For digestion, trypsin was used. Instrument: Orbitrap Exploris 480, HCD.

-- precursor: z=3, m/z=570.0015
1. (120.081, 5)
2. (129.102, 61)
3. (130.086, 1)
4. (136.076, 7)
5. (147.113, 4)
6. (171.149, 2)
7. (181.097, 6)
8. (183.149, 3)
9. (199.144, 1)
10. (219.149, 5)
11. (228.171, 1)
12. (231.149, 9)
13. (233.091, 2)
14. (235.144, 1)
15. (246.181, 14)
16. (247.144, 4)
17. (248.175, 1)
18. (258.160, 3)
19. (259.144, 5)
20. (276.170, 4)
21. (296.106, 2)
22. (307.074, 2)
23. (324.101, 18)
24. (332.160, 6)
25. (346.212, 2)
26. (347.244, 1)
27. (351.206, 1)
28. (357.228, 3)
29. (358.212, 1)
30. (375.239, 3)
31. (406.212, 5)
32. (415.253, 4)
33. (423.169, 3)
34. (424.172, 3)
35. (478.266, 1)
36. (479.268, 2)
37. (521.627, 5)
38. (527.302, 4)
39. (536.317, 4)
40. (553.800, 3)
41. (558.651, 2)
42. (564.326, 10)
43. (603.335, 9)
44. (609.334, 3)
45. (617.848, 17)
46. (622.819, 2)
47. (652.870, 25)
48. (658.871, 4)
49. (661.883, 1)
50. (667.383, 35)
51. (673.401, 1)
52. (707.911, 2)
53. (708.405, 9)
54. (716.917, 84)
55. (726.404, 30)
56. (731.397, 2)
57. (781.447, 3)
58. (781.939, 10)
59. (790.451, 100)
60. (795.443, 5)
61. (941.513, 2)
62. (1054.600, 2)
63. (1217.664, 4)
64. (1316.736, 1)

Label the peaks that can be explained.
147.113 (y1 +K); 673.401 (y5); 415.253 (y6 2+ +R); 536.317 (y8 2+ +IE); 617.848 (y9 2+ +Y); 667.383 (y10 2+ +V); 790.451 (y12 2+ +FV); 527.302 (y12 3+); 276.170 (b2 +KF); 375.239 (b3 +V); 781.447 (b12 2+); 129.102 (y1-H2O); 130.086 (y1-NH3); 941.513 (y7-NH3); 1054.600 (y8-NH3); 1217.664 (y9-NH3); 609.334 (y9-NH3 2+); 1316.736 (y10-NH3); 658.871 (y10-NH3 2+); 781.939 (y12-NH3 2+); 258.160 (b2-H2O); 259.144 (b2-NH3); 357.228 (b3-H2O); 358.212 (b3-NH3); 708.405 (b11-NH3 2+); 248.175 (a2); 347.244 (a3); 564.326 (p-NH3 3+); 171.149 (int(VV-CO)); 199.144 (int(VV)); 219.149 (int(FV-CO)); 247.144 (int(FV)); 346.212 (int(FVV)); 120.081 (imm(F)); 136.076 (imm(Y))

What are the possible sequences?
KFVVYIERIQREK, high